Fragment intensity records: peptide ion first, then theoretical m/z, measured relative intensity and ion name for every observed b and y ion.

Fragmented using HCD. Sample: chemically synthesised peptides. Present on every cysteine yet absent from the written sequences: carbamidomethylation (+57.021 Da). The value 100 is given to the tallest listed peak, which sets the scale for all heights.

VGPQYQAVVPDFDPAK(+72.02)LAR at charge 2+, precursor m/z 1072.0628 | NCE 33
157.097	1	b2+
175.119	8	y1+
246.156	2	y2+
254.150	2	b3+
359.240	3	y3+
382.208	9	b4+
545.272	6	b5+
559.356	2	y4+
673.330	4	b6+
727.446	100	y6+
744.367	11	b7+
842.473	3	y7+
843.436	8	b8+
942.504	2	b9+
989.541	15	y8+
1104.568	2	y9+
1201.621	78	y10+
1300.690	30	y11+
1399.758	16	y12+
1470.795	16	y13+
1598.854	7	y14+
1761.917	4	y15+

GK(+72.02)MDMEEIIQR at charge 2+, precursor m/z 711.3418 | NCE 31
175.119	52	y1+
258.145	100	b2+
303.178	40	y2+
389.185	1	b3+
416.262	20	y3+
504.212	10	b4+
529.346	19	y4+
658.388	24	y5+
787.431	15	y6+
893.338	1	b7+
918.471	14	y7+
1033.498	34	y8+
1119.506	5	b9+
1164.539	42	y9+

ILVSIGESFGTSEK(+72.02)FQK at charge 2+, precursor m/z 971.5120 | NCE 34
147.113	21	y1+
227.175	100	b2+
275.171	15	y2+
326.244	12	b3+
413.276	13	b4+
422.240	23	y3+
622.356	28	y4+
751.398	13	y5+
838.430	18	y6+
939.478	64	y7+
996.500	49	y8+
1104.594	15	b11+
1143.568	25	y9+
1230.600	36	y10+
1359.643	10	y11+
1416.664	61	y12+
1529.748	8	y13+
1616.780	18	y14+
1715.849	6	y15+

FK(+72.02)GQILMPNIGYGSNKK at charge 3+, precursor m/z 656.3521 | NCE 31
147.113	27	y1+
267.140	1	b4++
275.208	7	y2+
323.682	2	b5++
348.192	45	b2+
348.687	2	y6++
377.198	12	y7++
380.224	17	b6++
389.251	4	y3+
405.213	16	b3+
476.283	6	y4+
490.762	2	y9++
494.270	1	b8++
533.272	47	b4+
539.288	73	y10++
604.808	13	y11++
636.344	1	b11++
646.356	80	b5+
661.350	11	y12++
696.367	20	y6+
717.876	1	b12++
717.892	1	y13++
753.389	93	y7+
759.440	43	b6+
810.432	15	y15++
866.473	32	y8+
890.480	26	b7+
1077.569	100	y10+
1101.576	4	b9+
1208.609	24	y11+
1271.682	1	b11+
1321.693	7	y12+

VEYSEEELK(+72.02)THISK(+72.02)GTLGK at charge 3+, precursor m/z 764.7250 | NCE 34
147.113	15	y1+
159.113	1	y3++
204.134	41	y2+
229.118	100	b2+
317.218	23	y3+
392.182	5	b3+
418.266	8	y4+
475.287	20	y5+
479.214	1	b4+
506.793	4	y9++
557.317	4	y10++
657.375	15	y11++
675.404	13	y6+
713.917	16	y12++
762.436	48	y7+
778.438	15	y13++
842.959	19	y14++
875.520	27	y8+
907.481	13	y15++
950.997	33	y16++
1012.579	37	y9+
1032.528	27	y17++
1097.050	5	y18++
1113.626	47	y10+
1313.742	26	y11+
1426.826	8	y12+
1555.869	5	y13+
1684.912	2	y14+

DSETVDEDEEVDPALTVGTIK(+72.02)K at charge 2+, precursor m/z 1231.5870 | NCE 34
147.113	31	y1+
203.066	36	b2+
332.109	36	b3+
347.229	100	y2+
433.157	49	b4+
460.313	27	y3+
618.382	84	y5+
717.451	36	y6+
818.498	32	y7+
1099.672	52	y10+

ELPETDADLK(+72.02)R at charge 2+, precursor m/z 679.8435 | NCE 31
175.119	100	y1+
243.134	21	b2+
337.695	2	y5++
375.235	14	y2+
445.733	4	y7++
469.229	17	b4+
488.319	37	y3+
558.780	86	y9++
603.346	17	y4+
674.383	21	y5+
789.410	48	y6+
890.458	90	y7+
1019.500	47	y8+
1116.553	75	y9+
1229.637	1	y10+

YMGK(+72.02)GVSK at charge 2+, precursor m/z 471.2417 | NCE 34
147.113	5	y1+
234.145	24	y2+
295.111	5	b2+
295.679	1	y5++
324.190	1	y6++
333.213	6	y3+
352.133	1	b3+
389.710	2	y7++
390.235	28	y4+
552.249	1	b4+
590.351	8	y5+
609.270	1	b5+
647.372	100	y6+
708.339	1	b6+
778.413	45	y7+
795.371	1	b7+

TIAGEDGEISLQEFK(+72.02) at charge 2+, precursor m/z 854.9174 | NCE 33
215.139	13	b2+
219.134	12	y1+
823.420	54	y6+
886.415	19	b9+
936.504	48	y7+
1065.546	59	y8+
1343.633	100	b13+
1490.701	14	b14+

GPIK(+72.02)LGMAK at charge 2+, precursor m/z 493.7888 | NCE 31
147.113	52	y1+
155.081	100	b2+
218.150	18	y2+
268.166	11	b3+
349.190	8	y3+
385.217	4	b7++
406.212	35	y4+
416.752	2	y7++
420.736	1	b8++
465.278	29	y8++
468.282	10	b4+
519.296	42	y5+
581.366	3	b5+
638.387	4	b6+
719.412	60	y6+
769.428	2	b7+
832.496	29	y7+

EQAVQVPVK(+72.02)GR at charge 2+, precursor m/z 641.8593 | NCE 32
175.119	54	y1+
232.140	13	y2+
258.108	35	b2+
314.692	11	y5++
329.146	22	b3+
364.227	19	y6++
428.214	10	b4+
428.256	4	y7++
513.309	14	y9++
526.293	1	b9++
554.803	1	b10++
556.273	1	b5+
628.378	100	y5+
655.341	14	b6+
727.446	38	y6+
855.505	67	y7+
954.573	9	y8+
1025.610	22	y9+

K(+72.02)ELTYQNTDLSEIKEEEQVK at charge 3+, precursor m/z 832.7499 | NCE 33
147.113	45	y1+
246.181	21	y2+
330.166	100	b2+
374.240	17	y3+
443.250	41	b3+
503.282	8	y4+
544.298	12	b4+
632.325	15	y5+
666.356	6	y11++
761.368	24	y6+
831.415	23	y14++
835.420	5	b6+
889.463	39	y7+
895.444	12	y15++
976.976	24	y16++
1002.547	26	y8+
1027.500	17	y17++
1084.042	21	y18++
1131.589	17	y9+
1165.537	5	b9+
1218.621	36	y10+
1278.621	10	b10+
1331.705	23	y11+
1446.732	23	y12+
1547.780	7	y13+
1661.823	16	y14+

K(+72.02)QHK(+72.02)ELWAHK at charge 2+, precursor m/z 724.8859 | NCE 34
147.113	52	y1+
284.172	98	y2+
329.182	43	b2+
355.209	53	y3+
466.241	55	b3+
541.288	29	y4+
560.799	55	y8++
651.833	12	b9++
654.372	14	y5+
666.357	24	b4+
783.415	29	y6+
795.400	40	b5+
908.484	57	b6+
983.531	44	y7+
1094.563	34	b7+
1120.590	88	y8+
1165.600	100	b8+

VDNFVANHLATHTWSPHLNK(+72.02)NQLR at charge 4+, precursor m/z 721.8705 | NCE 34
175.119	80	y1+
215.103	58	b2+
288.203	14	y2+
329.146	72	b3+
416.262	9	y3+
476.214	33	b4+
530.305	20	y4+
547.807	34	y8++
596.333	81	y9++
625.659	9	y15+++
639.849	16	y10++
709.040	25	y17+++
730.421	26	y5+
732.889	22	y11++
747.054	24	y18+++
770.733	57	y19+++
783.413	32	y12++
803.756	55	y20+++
844.464	100	y6+
851.942	20	y13++
852.779	21	y21+++
897.421	10	b8+
902.466	29	y14++
929.135	22	y23+++
937.985	61	y15++
957.548	73	y7+
994.527	53	y16++
1063.056	26	y17++
1081.542	12	b10+
1094.607	33	y8+
1120.078	18	y18++
1155.596	20	y19++
1191.659	90	y9+
1278.665	45	y21++
1278.691	45	y10+
1464.771	14	y11+
1565.818	14	y12+